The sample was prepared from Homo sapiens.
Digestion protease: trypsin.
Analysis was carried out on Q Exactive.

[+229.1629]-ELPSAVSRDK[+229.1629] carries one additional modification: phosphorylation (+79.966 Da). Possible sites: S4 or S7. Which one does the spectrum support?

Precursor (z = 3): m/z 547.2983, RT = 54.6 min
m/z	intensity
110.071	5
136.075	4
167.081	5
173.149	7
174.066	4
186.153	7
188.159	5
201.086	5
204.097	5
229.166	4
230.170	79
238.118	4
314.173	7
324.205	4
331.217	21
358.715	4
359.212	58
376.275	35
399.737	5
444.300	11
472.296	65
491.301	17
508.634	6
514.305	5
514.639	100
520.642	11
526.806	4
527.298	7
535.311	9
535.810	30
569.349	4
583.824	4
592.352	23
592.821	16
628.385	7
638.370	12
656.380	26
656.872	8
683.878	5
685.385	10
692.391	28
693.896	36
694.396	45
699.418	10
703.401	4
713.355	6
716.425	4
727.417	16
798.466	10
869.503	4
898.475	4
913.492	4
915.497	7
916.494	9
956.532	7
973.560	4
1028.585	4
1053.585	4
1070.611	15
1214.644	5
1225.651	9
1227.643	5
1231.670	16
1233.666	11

Answer: S7 ([+229.1629]-ELPSAVS[+79.9663]RDK[+229.1629]). When tested against b4+ at 656.380 and b5+ at 727.417, the placement at S7 holds and the placement at S4 does not.

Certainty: confident, 99%
Fragment matches:
230.170 tag ion
324.205 y3++
331.217 a1+
358.715 y4-H3PO4++
359.212 b1+
376.275 y1+
444.300 a2+
472.296 b2+
491.301 y2+
514.639 precursor-H3PO4+++
535.810 y8-H3PO4++
569.349 b3+
583.824 b9-H3PO4++
592.352 y9-H3PO4++
628.385 a4+
638.370 b4-H2O+
656.380 b4+
699.418 a5+
716.425 y4-H3PO4+
727.417 b5+
973.560 y7-H3PO4+
1070.611 y8-H3PO4+